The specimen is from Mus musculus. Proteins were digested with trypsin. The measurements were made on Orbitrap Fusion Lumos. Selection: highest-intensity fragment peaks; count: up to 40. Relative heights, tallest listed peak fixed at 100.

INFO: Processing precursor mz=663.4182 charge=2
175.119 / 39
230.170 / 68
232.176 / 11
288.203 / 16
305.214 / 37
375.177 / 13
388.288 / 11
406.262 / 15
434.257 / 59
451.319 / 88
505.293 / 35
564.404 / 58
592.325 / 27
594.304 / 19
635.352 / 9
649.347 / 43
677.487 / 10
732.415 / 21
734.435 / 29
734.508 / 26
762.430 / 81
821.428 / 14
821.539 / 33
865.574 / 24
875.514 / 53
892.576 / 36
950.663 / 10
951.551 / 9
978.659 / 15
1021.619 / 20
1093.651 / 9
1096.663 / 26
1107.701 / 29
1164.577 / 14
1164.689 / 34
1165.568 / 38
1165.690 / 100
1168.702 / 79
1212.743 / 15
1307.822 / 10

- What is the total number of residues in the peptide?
  7 residues in total.

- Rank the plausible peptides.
  (+304.21)-EASGILK(+304.21)
Chance of being right: 99%

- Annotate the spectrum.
  305.21 [intact tag], 406.26 [a1], 434.26 [b1], 451.32 [y1], 505.29 [b2], 564.40 [y2], 592.33 [b3], 649.35 [b4], 677.49 [y3], 734.44 [a5], 734.51 [y4], 762.43 [b5], 821.54 [y5], 875.51 [b6], 892.58 [y6]

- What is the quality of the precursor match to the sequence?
  Referenced to the computed m/z of 663.4178, the error is +0.5 ppm.

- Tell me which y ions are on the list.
  y1, y2, y3, y4, y5 and y6.

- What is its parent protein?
  Caskin-2 (Caskin2, Q8VHK1), residues 279 to 285 (shared; other genes: 1).